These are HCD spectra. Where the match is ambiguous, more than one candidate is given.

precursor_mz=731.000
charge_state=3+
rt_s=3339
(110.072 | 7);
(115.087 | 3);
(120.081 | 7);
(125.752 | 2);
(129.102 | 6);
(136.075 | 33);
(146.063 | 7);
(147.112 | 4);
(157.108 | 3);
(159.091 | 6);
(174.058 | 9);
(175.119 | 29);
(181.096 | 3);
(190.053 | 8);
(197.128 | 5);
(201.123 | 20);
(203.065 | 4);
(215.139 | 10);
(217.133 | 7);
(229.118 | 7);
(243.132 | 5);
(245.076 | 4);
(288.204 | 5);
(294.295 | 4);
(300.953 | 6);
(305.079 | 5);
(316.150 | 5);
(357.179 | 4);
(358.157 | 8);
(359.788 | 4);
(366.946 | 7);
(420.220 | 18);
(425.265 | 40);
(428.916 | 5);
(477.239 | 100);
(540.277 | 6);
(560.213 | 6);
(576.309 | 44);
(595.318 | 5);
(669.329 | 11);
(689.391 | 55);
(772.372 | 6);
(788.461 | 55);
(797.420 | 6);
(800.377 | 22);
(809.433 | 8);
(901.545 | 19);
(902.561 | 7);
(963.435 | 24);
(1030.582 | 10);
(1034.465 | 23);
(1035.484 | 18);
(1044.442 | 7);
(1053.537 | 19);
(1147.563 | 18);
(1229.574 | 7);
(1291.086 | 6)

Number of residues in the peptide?
18 amino acid residues.

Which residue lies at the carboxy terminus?
R = arginine.

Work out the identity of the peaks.
Imm-H = 110.072 | Imm-Y = 136.075 | y1-18 = 157.108 | y1 = 175.119 | b1 = 190.053 | y2 = 288.204 | b2 = 305.079 | internal-DIS = 316.150 | y3 = 425.265 | y5 = 669.329 | y6 = 800.377 | y7 = 963.435 | y8 = 1034.465 | b9 = 1044.442 | y9 = 1147.563

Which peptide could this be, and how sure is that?
[Acetyl]-M[Oxidation]DISTGHMILAYMEDHLR (0.90); [Acetyl]-MDISTGHM[Oxidation]ILAYMEDHLR (0.10)

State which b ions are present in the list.
b1, b2 and b9.

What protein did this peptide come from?
Receptor-type tyrosine-protein phosphatase-like N (PTPRN, Q16849), residues 687 to 704.

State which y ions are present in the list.
y1, y2, y3, y5, y6, y7, y8 and y9.

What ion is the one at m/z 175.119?
The peak at m/z 175.119 is the ion y1, which here means the last residue (R), charge 1+.